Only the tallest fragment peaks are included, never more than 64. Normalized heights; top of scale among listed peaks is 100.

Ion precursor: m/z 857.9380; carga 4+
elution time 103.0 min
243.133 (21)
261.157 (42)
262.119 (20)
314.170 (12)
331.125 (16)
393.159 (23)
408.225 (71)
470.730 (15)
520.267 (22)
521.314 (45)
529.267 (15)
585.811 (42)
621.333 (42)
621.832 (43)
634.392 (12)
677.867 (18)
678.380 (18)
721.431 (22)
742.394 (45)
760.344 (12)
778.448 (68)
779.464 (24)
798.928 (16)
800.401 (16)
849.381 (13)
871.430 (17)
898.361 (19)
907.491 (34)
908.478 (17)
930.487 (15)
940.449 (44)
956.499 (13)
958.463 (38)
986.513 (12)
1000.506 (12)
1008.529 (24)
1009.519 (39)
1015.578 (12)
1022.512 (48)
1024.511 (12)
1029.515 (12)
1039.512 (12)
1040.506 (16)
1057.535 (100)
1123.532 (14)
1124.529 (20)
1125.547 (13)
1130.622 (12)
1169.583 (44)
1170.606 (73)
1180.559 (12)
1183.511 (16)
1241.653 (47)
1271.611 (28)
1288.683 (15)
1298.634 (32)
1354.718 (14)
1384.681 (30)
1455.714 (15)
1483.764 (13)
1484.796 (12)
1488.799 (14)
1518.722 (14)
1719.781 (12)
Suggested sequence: [Carbamidomethyl]-KPPTFGDASVIALELLNSGYEFDEGSIIFNK
Posterior probability: 0.45
Precursor neutral mass: 3427.723 Da
Annotation: 243.133 (internal LE); 261.157 (y2); 262.119 (internal FN); 314.170 (internal ALE); 331.125 (internal GDAS); 408.225 (y3); 470.730 (b9-H2O^2); 520.267 (b10-H2O^2); 521.314 (y4); 529.267 (b10^2); 585.811 (b11^2); 621.333 (b12^2); 621.832 (b12^2 13C); 634.392 (y5); 677.867 (b13^2); 721.431 (y6); 742.394 (b14^2); 778.448 (y7); 798.928 (b15^2); 800.401 (b7); 871.430 (b8); 907.491 (y8); 940.449 (b9-H2O); 958.463 (b9); 1022.512 (y9); 1039.512 (b10-H2O); 1040.506 (b10-NH3); 1057.535 (b10); 1169.583 (y10); 1170.606 (b11); 1241.653 (b12); 1298.634 (y11); 1354.718 (b13); 1483.764 (b14); 1518.722 (y13); 1719.781 (y15)

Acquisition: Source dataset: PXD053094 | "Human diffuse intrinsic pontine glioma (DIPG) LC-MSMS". Sample origin: Homo sapiens. The sample: material: anti-Flag immunoprecipitate from whole-cell lysate; extract: Flag affinity pull-down, SDS-PAGE gel bands. The peptides result from digestion with trypsin. How were the spectra acquired? On Q Exactive HF, using HCD.